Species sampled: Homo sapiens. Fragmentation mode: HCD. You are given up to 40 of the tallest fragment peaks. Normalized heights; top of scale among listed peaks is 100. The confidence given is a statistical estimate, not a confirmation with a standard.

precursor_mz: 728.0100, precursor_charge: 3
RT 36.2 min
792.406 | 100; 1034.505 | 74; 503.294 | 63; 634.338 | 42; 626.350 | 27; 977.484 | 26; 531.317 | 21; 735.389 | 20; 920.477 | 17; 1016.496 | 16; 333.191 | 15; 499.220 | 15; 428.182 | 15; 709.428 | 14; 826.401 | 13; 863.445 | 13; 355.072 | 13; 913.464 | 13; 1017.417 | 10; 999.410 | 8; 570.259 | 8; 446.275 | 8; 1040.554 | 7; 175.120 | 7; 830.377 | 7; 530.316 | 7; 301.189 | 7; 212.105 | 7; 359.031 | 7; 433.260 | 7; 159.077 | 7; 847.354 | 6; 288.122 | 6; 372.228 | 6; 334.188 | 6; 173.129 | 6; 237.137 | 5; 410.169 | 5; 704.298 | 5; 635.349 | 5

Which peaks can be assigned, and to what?
* 175.120 = y1
* 333.191 = y3
* 446.275 = y4
* 503.294 = y5
* 634.338 = y6
* 735.389 = y7
* 792.406 = y8
* 863.445 = y9
* 920.477 = y10
* 977.484 = y11
* 1034.505 = y12
* 159.077 = b2
* 847.354 = b10
* 1016.496 = y12-H2O
* 212.105 = b3-H2O
* 428.182 = b5-H2O
* 499.220 = b6-H2O
* 570.259 = b7-H2O
* 1017.417 = b12-H2O
* 288.122 = int. ASE

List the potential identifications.
ASASEAADGSSTLGGGAGTMGLSAR, probability 0.99

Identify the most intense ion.
The peak at m/z 792.406 comes from y8, that is, the last 8 residues (GTMGLSAR), charge 1+.

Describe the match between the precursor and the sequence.
The deviation from the calculated m/z of 728.0062 is +5.2 ppm.